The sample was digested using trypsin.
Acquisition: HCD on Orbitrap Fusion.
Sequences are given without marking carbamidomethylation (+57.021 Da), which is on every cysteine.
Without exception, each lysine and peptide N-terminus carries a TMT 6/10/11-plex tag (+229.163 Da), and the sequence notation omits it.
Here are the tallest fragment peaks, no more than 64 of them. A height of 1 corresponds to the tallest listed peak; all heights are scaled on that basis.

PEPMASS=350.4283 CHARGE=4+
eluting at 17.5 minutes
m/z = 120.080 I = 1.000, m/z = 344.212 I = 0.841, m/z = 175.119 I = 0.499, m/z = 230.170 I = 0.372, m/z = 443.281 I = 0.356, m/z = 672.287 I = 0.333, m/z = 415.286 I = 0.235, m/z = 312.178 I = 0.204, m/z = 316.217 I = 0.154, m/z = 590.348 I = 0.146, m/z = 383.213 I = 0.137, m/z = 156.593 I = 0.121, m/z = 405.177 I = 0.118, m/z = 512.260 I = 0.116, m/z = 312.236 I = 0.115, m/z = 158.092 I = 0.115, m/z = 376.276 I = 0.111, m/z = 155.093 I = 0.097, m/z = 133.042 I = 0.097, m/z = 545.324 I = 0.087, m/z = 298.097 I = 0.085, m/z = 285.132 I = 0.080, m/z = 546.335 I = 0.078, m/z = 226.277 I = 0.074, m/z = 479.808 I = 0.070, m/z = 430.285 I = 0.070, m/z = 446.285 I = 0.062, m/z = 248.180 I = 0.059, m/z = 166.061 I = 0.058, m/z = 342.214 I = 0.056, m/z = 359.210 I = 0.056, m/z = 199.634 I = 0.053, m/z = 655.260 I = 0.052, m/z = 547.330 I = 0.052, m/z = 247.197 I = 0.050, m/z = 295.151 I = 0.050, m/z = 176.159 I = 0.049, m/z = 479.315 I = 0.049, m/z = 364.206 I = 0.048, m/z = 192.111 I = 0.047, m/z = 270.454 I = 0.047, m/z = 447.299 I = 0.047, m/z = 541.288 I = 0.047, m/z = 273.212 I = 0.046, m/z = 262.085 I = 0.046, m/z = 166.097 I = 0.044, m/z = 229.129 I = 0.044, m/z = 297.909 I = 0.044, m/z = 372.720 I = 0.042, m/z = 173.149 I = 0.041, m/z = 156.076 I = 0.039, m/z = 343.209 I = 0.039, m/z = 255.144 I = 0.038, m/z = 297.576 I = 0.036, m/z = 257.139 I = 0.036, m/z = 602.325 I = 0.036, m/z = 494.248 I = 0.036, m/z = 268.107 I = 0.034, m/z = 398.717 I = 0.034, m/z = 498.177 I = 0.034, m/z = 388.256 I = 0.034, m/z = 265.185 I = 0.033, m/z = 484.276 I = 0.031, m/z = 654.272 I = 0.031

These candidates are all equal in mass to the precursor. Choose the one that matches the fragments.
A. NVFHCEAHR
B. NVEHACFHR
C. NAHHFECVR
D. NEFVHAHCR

NVFHCEAHR, option A.

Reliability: 99%
Assigned peaks:
  120.080 immonium F
  133.042 immonium C(cam)
  156.593 y2^2
  158.092 y1-17
  175.119 y1
  192.111 y3^2
  230.170 tag ion
  257.139 internal-FH-28
  270.454 y6^3
  285.132 internal-FH
  295.151 y2-17
  298.097 internal-HC
  312.178 y2
  316.217 a1
  344.212 b1
  364.206 b4^2
  383.213 y3
  405.177 y6^2
  415.286 a2
  443.281 b2
  494.248 y4-18
  498.177 internal-HCEA
  512.260 y4
  590.348 b3
  654.272 y5-18
  655.260 y5-17
  672.287 y5